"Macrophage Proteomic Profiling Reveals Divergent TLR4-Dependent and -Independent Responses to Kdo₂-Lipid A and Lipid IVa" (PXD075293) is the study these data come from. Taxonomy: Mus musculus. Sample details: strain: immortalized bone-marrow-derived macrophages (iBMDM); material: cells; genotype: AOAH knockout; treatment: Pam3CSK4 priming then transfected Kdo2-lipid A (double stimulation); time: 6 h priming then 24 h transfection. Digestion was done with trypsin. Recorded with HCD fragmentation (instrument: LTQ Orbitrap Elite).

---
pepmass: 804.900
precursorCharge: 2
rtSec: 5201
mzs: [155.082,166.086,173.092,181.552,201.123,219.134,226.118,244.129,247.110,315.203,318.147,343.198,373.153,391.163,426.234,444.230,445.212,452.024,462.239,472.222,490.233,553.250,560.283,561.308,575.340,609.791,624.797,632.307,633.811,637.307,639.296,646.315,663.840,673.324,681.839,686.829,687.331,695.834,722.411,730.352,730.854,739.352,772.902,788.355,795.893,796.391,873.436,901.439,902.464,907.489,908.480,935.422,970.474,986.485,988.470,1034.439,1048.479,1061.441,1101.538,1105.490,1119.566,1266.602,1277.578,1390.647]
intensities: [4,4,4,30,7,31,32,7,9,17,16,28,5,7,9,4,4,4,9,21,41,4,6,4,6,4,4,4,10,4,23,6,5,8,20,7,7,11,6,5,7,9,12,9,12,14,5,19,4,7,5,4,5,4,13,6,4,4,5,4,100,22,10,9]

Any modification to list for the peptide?
Yes, it is modified: oxidation on M5.

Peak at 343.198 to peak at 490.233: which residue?
A difference of 147.035 is observed; it matches methionine (M) with oxidation, residue mass 147.035.

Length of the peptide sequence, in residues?
15 amino acid residues.

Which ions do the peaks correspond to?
{"219.134": "y2", "575.340": "y5", "722.411": "y6", "907.489": "y8", "1119.566": "y10", "560.283": "y10++", "1266.602": "y11", "633.811": "y11++", "173.092": "b2", "244.129": "b3", "343.198": "b4", "490.233": "b5", "1277.578": "b12", "639.296": "b12++", "695.834": "b13++", "739.352": "b14++", "201.123": "y2-H2O", "624.797": "y11-H2O++", "155.082": "b2-H2O", "226.118": "b3-H2O", "426.234": "b5-CH4SO", "472.222": "b5-H2O", "686.829": "b13-H2O++", "730.352": "b14-H2O++", "315.203": "a4", "462.239": "a5", "772.902": "p-CH4SO++", "795.893": "p-H2O++", "796.391": "p-NH3++", "247.110": "VM[Oxidation] internal", "318.147": "AVM[Oxidation] internal", "687.331": "b13-H2O++ isotope", "730.854": "b14-H2O++ isotope"}

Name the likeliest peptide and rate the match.
ATAVM[Oxidation]PDGQFKDISL, secure

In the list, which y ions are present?
y2, y5, y6, y8, y10 and y11.